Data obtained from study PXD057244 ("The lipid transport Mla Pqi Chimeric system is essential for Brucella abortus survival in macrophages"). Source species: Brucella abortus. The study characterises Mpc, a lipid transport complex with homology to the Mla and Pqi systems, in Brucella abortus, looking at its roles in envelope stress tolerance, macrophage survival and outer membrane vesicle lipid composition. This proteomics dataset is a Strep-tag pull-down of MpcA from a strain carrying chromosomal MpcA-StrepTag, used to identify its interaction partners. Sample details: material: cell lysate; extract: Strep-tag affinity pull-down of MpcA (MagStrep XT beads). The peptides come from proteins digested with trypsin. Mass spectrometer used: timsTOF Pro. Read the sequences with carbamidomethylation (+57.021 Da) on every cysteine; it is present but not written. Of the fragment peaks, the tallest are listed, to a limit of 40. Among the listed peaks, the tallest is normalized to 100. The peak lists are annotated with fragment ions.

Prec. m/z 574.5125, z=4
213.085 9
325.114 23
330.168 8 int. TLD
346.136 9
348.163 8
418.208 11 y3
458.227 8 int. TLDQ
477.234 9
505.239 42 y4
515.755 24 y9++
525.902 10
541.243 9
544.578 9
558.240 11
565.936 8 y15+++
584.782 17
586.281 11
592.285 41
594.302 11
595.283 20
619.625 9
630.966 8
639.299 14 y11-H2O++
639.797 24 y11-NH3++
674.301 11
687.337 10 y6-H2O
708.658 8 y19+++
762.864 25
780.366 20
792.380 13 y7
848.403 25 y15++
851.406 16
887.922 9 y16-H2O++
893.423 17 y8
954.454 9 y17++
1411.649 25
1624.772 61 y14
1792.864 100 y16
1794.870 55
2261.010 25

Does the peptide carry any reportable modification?
No, there is none to report.

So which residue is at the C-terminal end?
R, that is, arginine.

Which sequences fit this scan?
GNDTDPATLDQHHTSTVSENR 99%

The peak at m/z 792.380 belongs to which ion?
m/z 792.380 represents y7, namely the last 7 residues (STVSENR), charge 1+.

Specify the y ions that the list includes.
y3, y4, y7, y8, y9, y14, y15, y16, y17 and y19.

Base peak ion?
That's y16 at m/z 1792.864, in other words the last 16 residues (PATLDQHHTSTVSENR), charge 1+.